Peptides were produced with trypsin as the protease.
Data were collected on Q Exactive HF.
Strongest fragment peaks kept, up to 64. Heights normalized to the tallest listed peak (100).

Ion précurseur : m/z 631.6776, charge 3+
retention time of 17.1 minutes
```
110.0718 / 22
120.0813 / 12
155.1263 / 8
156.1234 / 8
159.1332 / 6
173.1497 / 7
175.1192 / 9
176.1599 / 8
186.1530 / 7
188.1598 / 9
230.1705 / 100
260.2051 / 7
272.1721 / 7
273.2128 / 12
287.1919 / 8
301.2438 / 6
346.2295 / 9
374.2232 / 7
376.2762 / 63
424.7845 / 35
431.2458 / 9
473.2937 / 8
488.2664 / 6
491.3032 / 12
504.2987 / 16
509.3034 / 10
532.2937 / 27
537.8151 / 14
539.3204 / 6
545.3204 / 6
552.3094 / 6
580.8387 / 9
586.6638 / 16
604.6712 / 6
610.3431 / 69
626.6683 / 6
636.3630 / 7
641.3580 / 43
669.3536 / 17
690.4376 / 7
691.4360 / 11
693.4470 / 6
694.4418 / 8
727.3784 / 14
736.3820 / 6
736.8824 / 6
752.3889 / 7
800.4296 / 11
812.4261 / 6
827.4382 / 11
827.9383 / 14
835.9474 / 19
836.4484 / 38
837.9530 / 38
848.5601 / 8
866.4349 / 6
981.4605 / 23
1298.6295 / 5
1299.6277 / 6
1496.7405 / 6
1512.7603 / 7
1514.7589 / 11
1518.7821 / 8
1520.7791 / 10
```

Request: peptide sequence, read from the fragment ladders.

The precursor at m/z 631.6776, charge 3+, has a neutral mass of 1892.011 Da.

From a start of water plus a proton (19.018), the y ions read from the C-terminal end:
y1 376.2762: +357.2584 = K(+229.16)
y2 491.3032: +115.0270 = D
y3 848.5601: +357.2569 = K(+229.16)
From the last y ion to the intact peptide (MH+): 1044.46 = a stretch that the mass alone does not identify

b ions read from the N-terminal end; the starting point is a proton (1.007):
b1 287.1919: +286.1846 = G with the terminal +229.16
b2 374.2232: +87.0313 = S
b3 431.2458: +57.0226 = G
b4 532.2937: +101.0479 = T
b5 669.3536: +137.0599 = H

From b 669.3536, y 848.5601 and the neutral mass: 376.11 = a stretch that the mass alone does not identify

Reading, N- to C-terminus: [TMT6plex]-GSGTH<gap 376.11>K[TMT6plex]DK[TMT6plex] (unresolved stretches are given as masses).

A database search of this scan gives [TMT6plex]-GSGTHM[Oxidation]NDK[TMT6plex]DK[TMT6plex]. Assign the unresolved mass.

376.11 = M[Oxidation]ND (calculated 376.105)
Peptide mass: 1892.003 Da (calculated).

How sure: 99%
What each peak is: 376.2762 [y1] | 491.3032 [y2] | 848.5601 [y3] | 424.7845 [y3^2+] | 539.3204 [y5^2+] | 488.2664 [y8^3+] | 287.1919 [b1] | 374.2232 [b2] | 431.2458 [b3] | 532.2937 [b4] | 669.3536 [b5] | 473.2937 [y2-18] | 752.3889 [b6-64] | 866.4349 [b7-64] | 981.4605 [b8-64] | 346.2295 [a2] | 504.2987 [a4] | 641.3580 [a5] | 610.3431 [precursor-64^3+] | 110.0718 [imm(H)] | 230.1705 [whole tag]